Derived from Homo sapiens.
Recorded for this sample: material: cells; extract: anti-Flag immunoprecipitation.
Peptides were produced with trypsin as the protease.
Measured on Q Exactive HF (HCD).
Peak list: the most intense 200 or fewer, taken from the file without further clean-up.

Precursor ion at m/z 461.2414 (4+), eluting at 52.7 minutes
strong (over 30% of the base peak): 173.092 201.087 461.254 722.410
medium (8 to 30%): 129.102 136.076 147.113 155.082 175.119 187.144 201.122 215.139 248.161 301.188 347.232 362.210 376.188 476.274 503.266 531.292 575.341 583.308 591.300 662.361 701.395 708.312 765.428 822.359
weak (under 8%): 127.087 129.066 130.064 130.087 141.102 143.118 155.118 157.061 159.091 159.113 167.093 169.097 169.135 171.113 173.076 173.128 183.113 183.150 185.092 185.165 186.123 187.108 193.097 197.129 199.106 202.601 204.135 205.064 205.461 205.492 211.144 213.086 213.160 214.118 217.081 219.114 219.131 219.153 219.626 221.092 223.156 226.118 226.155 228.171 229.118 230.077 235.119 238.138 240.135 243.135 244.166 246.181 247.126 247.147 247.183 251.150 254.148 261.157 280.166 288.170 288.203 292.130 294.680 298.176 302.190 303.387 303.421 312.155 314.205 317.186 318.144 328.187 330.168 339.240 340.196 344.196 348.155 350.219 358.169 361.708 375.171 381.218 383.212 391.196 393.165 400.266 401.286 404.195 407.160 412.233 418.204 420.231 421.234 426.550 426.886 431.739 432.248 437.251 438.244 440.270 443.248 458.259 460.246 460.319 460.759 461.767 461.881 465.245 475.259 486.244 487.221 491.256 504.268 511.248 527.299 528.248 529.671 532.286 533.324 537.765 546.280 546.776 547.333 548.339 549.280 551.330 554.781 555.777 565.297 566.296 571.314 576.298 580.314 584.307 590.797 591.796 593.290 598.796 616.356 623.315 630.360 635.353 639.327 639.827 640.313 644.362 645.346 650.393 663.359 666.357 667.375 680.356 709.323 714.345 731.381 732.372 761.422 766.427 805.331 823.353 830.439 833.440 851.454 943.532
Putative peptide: KPIEDPANDTVDFPKR, probability 90%
Modifications: none
Formula: C81H128N22O27
Mass error: +2.5 ppm
Intensity explained: 10%
Bond coverage: 11 of 15
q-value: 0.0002
Source protein: Catenin delta-1 (CTNND1, O60716)
Organism: Homo sapiens
Measured neutral mass: 1840.936 Da
Residues the ladder does not order: K1-P2, E4-D5, N8-D9, P14-K15
Fragment annotation: y1 (175.119) | y4+++ (183.113) | b2 (226.155) | b3 (339.240) | y6++ (381.218) | y3 (400.266) | y7++ (431.739) | y9-NH3++ (537.765) | y9++ (546.280) | y4 (547.333) | y4 isotope (548.339) | b5-H2O (565.297) | b5-H2O isotope (566.296) | b5 (583.308) | b5 isotope (584.307) | b11++ (590.797) | y5-H2O (644.362) | y5-NH3 (645.346) | y5 (662.361) | y5 isotope (663.359) | b6 (680.356) | y6 (761.422)